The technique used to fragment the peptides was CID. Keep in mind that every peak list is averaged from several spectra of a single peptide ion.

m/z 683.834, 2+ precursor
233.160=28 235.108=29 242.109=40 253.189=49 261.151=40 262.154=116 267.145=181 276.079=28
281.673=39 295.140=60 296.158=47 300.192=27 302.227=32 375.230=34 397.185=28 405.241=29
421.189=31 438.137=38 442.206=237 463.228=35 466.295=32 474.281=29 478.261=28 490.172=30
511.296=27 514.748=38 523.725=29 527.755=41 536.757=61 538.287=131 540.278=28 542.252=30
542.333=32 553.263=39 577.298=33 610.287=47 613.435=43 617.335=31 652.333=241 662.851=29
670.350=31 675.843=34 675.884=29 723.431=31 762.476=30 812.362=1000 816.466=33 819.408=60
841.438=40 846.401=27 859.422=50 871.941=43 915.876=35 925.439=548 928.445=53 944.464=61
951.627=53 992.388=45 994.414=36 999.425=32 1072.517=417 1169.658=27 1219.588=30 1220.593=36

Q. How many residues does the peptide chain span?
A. Peptide length = 10 residues.

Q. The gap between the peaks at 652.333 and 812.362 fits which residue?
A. Gap 160.029: cysteine (C) with carbamidomethylation, residue mass 160.031.

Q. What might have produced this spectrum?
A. FFFIC(cam)NYISR (99%)

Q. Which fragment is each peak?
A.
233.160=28[unassigned] 235.108=29[unassigned] 242.109=40[unassigned] 253.189=49[unassigned] 261.151=40[unassigned] 262.154=116[y2] 267.145=181[a2] 276.079=28[unassigned]
281.673=39[unassigned] 295.140=60[b2] 296.158=47[unassigned] 300.192=27[unassigned] 302.227=32[unassigned] 375.230=34[y3] 397.185=28[unassigned] 405.241=29[unassigned]
421.189=31[int(FIC(cam))] 438.137=38[int(C(cam)NY)] 442.206=237[b3] 463.228=35[y7²⁺] 466.295=32[unassigned] 474.281=29[unassigned] 478.261=28[unassigned] 490.172=30[unassigned]
511.296=27[unassigned] 514.748=38[unassigned] 523.725=29[unassigned] 527.755=41[y8-H2O²⁺] 536.757=61[y8²⁺] 538.287=131[y4] 540.278=28[unassigned] 542.252=30[unassigned]
542.333=32[unassigned] 553.263=39[unassigned] 577.298=33[unassigned] 610.287=47[y9²⁺] 613.435=43[unassigned] 617.335=31[unassigned] 652.333=241[y5] 662.851=29[unassigned]
670.350=31[unassigned] 675.843=34[unassigned] 675.884=29[unassigned] 723.431=31[unassigned] 762.476=30[unassigned] 812.362=1000[y6] 816.466=33[unassigned] 819.408=60[unassigned]
841.438=40[unassigned] 846.401=27[unassigned] 859.422=50[unassigned] 871.941=43[unassigned] 915.876=35[unassigned] 925.439=548[y7] 928.445=53[unassigned] 944.464=61[unassigned]
951.627=53[unassigned] 992.388=45[unassigned] 994.414=36[unassigned] 999.425=32[unassigned] 1072.517=417[y8] 1169.658=27[unassigned] 1219.588=30[y9] 1220.593=36[y9 iso1]

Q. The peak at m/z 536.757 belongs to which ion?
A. That peak, m/z 536.757, is y8²⁺: the last 8 residues (FICNYISR), charge 2+.

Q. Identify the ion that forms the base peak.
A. The ion y6 gives the peak at m/z 812.362; it corresponds to the last 6 residues (CNYISR), charge 1+.